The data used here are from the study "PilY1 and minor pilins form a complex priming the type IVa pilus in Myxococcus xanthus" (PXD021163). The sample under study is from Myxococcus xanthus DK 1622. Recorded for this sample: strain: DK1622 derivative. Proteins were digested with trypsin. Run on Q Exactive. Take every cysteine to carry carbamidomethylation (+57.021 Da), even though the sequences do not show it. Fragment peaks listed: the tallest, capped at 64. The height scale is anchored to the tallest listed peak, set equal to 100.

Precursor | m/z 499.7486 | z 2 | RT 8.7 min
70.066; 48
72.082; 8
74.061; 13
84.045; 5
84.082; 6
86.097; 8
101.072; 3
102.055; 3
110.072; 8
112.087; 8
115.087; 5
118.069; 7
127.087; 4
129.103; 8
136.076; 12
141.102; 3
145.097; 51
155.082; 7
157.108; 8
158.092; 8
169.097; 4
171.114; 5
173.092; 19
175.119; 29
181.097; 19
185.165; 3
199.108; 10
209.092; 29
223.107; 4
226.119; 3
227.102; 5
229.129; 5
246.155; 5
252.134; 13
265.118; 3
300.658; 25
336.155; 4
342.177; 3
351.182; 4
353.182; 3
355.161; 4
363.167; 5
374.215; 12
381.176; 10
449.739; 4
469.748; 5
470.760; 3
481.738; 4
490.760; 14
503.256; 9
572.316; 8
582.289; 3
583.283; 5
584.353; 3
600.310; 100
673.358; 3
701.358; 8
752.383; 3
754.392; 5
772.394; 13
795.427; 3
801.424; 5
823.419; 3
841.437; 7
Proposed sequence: EPATPEQAR
How sure: firm, 99%
Calculated mass: 997.4829 Da
Precursor error: -0.2 ppm
Intensity explained: 72%
Backbone bonds with an ion: 7 of 8
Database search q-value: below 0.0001
Protein match: 3-keto-5-aminohexanoate cleavage protein (MXAN_4384, Q1D466)
Protein's organism: Myxococcus xanthus
Measured neutral mass: 997.483 Da
Fragment assignments: 600.31 y5, 145.10 int AT-CO, 70.07 imm(P), 175.12 y1, 209.09 b2-H2O, 300.66 y5++, 173.09 int AT, 74.06 imm(T), 772.39 y7, 252.13 y4++, 374.22 y3, 381.18 b4-H2O, 199.11 a2, 503.26 y4, 158.09 y1-NH3, 701.36 y6, 112.09 imm(R-NH3), 157.11 y1-H2O, 155.08 int AT-H2O, 227.10 b2, 583.28 y5-NH3, 84.05 imm(E-H2O), 229.13 y2-NH3, 246.16 y2, 351.18 y6++, 169.10 int PA, 355.16 int PEQ, 101.07 imm(Q), 342.18 y6-H2O++, 141.10 int PA-CO, 102.06 a1